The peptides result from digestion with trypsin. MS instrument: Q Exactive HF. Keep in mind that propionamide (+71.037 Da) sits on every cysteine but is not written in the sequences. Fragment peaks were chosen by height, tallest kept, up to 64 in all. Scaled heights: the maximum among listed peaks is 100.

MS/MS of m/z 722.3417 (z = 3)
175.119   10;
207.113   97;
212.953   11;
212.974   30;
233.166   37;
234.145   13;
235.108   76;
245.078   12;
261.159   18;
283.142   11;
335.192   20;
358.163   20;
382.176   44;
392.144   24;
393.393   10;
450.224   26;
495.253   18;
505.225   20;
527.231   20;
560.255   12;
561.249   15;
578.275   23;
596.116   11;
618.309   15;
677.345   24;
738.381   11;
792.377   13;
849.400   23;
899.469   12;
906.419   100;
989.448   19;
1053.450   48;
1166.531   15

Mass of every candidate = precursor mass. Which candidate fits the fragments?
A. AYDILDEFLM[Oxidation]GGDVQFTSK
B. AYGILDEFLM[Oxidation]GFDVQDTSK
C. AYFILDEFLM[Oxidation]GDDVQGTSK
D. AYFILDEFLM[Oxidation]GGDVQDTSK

Which one? D, AYFILDEFLM[Oxidation]GGDVQDTSK.

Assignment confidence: very high
Interpreted peaks:
ion	m/z
y9	906.419
a2	207.113
b2	235.108
y10	1053.450
b3	382.176
int. FI-CO	233.166
y4	450.224
y6	677.345
int. DEF	392.144
y8	849.400
y5	578.275
y3	335.192
y10²⁺	527.231
int. LDE	358.163
y10-CH4SO	989.448
b4	495.253
int. FI	261.159
y11	1166.531
y5-NH3	561.249
y7	792.377
y2	234.145
int. DE	245.078